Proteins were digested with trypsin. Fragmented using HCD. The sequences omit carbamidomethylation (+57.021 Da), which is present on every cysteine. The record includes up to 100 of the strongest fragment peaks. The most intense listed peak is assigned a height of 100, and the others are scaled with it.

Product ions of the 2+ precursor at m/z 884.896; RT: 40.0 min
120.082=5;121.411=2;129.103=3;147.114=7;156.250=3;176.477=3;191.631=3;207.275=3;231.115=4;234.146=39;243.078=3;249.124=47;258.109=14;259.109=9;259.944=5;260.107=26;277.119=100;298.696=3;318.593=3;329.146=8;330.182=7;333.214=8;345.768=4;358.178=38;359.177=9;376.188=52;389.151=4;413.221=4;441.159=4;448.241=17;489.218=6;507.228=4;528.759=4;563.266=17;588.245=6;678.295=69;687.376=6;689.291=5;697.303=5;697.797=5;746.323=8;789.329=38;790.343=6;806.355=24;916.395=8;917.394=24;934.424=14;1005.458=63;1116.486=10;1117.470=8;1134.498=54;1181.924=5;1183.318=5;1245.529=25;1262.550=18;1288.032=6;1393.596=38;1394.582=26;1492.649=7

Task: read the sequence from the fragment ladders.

At charge 2+, a precursor m/z of 884.896 gives a neutral mass of 1767.777 Da.

y fragments, read from the C-terminus, starting with one water and one proton (19.018):
y1 147.114: +128.096 = K
y2 234.146: +87.032 = S
y3 333.214: +99.068 = V
y4 448.241: +115.027 = D
y5 563.266: +115.025 = D
y6 678.295: +115.029 = tentatively D
y7 806.355: +128.060 = Q
y8 934.424: +128.069 = Q
y9 1005.458: +71.034 = A
y10 1134.498: +129.040 = E
y11 1262.550: +128.052 = Q
y12 1393.596: +131.046 = M
y13 1492.649: +99.053 = V
Subtract the last y ion from the whole peptide (MH+): 276.14 = a gap that could be L/I + Y

Take a proton (1.007) as the start and read the b series from the N-terminus:
b2 277.119: +276.112 = a gap that could be E + F
b3 376.188: +99.069 = V
b4 507.228: +131.040 = M

Reading, N- to C-terminus: [276.112 Da]VMQEAQQ[115.029 Da]DDVSK (unresolved stretches are given as masses).

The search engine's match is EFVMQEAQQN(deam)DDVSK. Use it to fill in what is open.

- EF: calculated 276.111, observed 276.112
- N(deam): calculated 115.027, observed 115.029
Total: 1767.762 Da calculated, 1767.777 Da from the precursor.

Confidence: near certain
Labelled peaks: imm(F) at 120.082; y1-H2O+ at 129.103; y1+ at 147.114; internal-VM at 231.115; y2+ at 234.146; a2+ at 249.124; internal-QE at 258.109; b2-H2O+ at 259.109; internal-MQ at 260.107; b2+ at 277.119; internal-QEA at 329.146; y3+ at 333.214; b3-H2O+ at 358.178; internal-VMQ at 359.177; b3+ at 376.188; internal-MQE at 389.151; y4+ at 448.241; b4-H2O+ at 489.218; b4+ at 507.228; y5+ at 563.266; y6+ at 678.295; y12++ at 697.303; b6-H2O+ at 746.323; y7-NH3+ at 789.329; y7+ at 806.355; y8-H2O+ at 916.395; y8-NH3+ at 917.394; y8+ at 934.424; y9+ at 1005.458; y10-H2O+ at 1116.486; y10-NH3+ at 1117.470; y10+ at 1134.498; y11-NH3+ at 1245.529; y11+ at 1262.550; y12+ at 1393.596; y13+ at 1492.649